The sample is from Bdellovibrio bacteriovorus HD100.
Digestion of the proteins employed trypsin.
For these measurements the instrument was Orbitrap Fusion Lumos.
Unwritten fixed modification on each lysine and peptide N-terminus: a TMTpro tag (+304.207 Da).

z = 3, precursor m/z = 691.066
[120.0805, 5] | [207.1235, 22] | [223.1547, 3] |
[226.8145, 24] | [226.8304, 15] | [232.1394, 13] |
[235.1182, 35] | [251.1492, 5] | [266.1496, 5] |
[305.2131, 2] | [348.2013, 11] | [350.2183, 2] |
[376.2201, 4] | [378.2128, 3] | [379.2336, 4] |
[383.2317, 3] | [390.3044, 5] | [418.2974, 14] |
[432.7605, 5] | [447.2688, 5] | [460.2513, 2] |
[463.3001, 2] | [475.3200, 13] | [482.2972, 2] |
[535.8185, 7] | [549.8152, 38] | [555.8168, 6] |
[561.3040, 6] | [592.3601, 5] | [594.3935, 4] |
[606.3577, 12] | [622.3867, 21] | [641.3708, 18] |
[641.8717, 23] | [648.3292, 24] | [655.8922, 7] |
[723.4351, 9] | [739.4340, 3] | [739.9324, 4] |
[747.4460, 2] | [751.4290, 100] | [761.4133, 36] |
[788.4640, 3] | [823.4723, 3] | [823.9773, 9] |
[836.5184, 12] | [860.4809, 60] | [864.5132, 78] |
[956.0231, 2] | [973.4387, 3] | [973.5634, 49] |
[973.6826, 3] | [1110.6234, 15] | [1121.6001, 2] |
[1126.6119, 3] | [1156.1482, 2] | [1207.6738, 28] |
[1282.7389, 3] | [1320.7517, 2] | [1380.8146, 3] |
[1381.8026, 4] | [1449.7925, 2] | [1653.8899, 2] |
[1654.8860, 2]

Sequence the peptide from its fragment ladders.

Precursor m/z 691.066 at 3+ works out to 2070.176 Da neutral mass.

Take water plus a proton (19.018) as the start and read the y series from the C-terminus:
y2 232.1394: +213.1216 = tentatively G + R, or N + V, order unknown
y4 460.2513: +228.1119 = tentatively D + L/I, or E + V, or M + P, order unknown
y6 648.3292: +188.0779 = tentatively G + M, or S + T, order unknown
y7 761.4133: +113.0841 = L/I
y8 860.4809: +99.0676 = V
y9 973.5634: +113.0825 = L/I
y10 1110.6234: +137.0600 = H
y11 1207.6738: +97.0504 = P
y12 1320.7517: +113.0779 = L/I
y13 1449.7925: +129.0408 = E
y15 1653.8899: +204.0974 = tentatively F + G, order unknown
Gap between the last y ion and the whole peptide (MH+): 417.29 = L/I with the terminal +304.21

b ions read from the N-terminal end; the starting point is a proton (1.007):
b1 418.2974: +417.2901 = L/I with the terminal +304.21
b2 475.3200: +57.0226 = G
b3 622.3867: +147.0667 = F
b4 751.4290: +129.0423 = E
b5 864.5132: +113.0842 = L/I

That gives LGFELPHLVL<gap 188.0779><gap 228.1119><gap 213.1216>; these steps do not settle the rest. I and L are not distinguished.

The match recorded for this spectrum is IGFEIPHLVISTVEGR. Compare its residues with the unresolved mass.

Gap 188.0779 -> ST (188.080)
Gap 228.1119 -> VE (228.111)
Gap 213.1216 -> GR (213.123)
Total: 2070.180 Da calculated, 2070.176 Da from the precursor.

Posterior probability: 0.99
Fragment matches: {"120.08": "imm. F", "207.12": "internal PH-CO", "223.15": "internal HL-CO", "232.14": "y2", "235.12": "internal PH", "251.15": "internal HL", "305.21": "whole tag", "348.20": "internal IPH", "350.22": "internal HLV", "390.30": "a1", "418.30": "b1", "447.27": "internal PHLV", "460.25": "y4", "463.30": "internal HLVI", "475.32": "b2", "549.82": "b7++", "555.82": "y10++", "594.39": "a3", "606.36": "b8++", "622.39": "b3", "648.33": "y6", "655.89": "b9++", "723.44": "a4", "751.43": "b4", "761.41": "y7", "836.52": "a5", "860.48": "y8", "864.51": "b5", "973.56": "y9", "1110.62": "y10", "1207.67": "y11", "1320.75": "y12", "1449.79": "y13", "1653.89": "y15", "1654.89": "y15 isotope"}